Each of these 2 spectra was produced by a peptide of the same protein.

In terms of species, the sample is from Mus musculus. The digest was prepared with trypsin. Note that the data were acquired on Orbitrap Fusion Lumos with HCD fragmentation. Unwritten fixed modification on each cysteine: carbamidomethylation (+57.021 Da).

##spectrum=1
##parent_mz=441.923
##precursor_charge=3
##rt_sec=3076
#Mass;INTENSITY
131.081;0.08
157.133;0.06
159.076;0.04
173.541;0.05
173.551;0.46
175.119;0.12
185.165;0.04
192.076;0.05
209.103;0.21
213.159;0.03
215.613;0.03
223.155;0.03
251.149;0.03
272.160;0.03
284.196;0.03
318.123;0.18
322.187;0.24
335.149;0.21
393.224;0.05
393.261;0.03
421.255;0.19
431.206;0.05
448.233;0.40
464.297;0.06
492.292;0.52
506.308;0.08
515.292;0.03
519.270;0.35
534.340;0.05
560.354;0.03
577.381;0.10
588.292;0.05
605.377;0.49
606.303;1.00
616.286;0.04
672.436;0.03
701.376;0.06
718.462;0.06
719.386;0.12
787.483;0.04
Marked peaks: y1 +R (175.119), y2 +C (335.149), y3 +I (448.233), y4 +A (519.270), y5 +S (606.303), y6 +L (719.386), b2 +AH (209.103), b3 +L (322.187), b4 +V (421.255), b5 +A (492.292), b6 +L (605.377), b7 +L (718.462), y2-NH3 (318.123), y3-NH3 (431.206), y5-H2O (588.292), y6-H2O (701.376), b8-H2O (787.483), a4 (393.261), a5 (464.297), a6 (577.381), int. SA-CO (131.081), int. SA (159.076), int. LV-CO (185.165), int. LV (213.159), int. HL-CO (223.155), int. HL (251.149), int. LSA (272.160), int. LVA (284.196)
Peptide matches: {"AHLVALLSAICR": "very strong"}

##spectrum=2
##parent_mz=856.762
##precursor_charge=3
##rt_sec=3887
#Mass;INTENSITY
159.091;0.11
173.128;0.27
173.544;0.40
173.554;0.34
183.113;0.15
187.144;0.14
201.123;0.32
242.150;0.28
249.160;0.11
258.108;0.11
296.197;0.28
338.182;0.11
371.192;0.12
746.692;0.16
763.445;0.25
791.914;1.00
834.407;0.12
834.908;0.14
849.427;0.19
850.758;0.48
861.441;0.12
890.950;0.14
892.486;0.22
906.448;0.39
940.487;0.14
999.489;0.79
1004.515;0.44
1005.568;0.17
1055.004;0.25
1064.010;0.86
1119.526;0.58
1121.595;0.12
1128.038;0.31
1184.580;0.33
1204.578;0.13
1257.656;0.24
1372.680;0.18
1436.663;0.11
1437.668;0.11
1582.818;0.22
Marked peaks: y2 +YR (338.182), y6 (763.445), y7 +E (892.486), y8 +L (1005.568), y10 +HD (1257.656), y11 +D (1372.680), y13 +PL (1582.818), y13 2+ (791.914), y14 2+ +D (849.427), y15 2+ +N (906.448), y16 2+ +W (999.489), y17 2+ +E (1064.010), y18 2+ +Q (1128.038), y19 2+ +L (1184.580), b2 +VT (201.123), y17-H2O 2+ (1055.004), y18-NH3 2+ (1119.526), b2-H2O (183.113), b3-H2O (296.197), a2 (173.128), p-H2O 3+ (850.758), int. LQ (242.150), int. QE (258.108), int. LQE (371.192), Imm-W (159.091)
Peptide matches: {"VTLQEWNDPLDHDLEAQLIYR": "very strong"}

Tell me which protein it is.
Ras GTPase-activating protein 4 (Rasa4, Q6PFQ7).

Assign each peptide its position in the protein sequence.
AHLVALLSAICR (417-428), VTLQEWNDPLDHDLEAQLIYR (711-731).

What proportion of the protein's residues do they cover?
That is 33 of 802 residues, so 4%.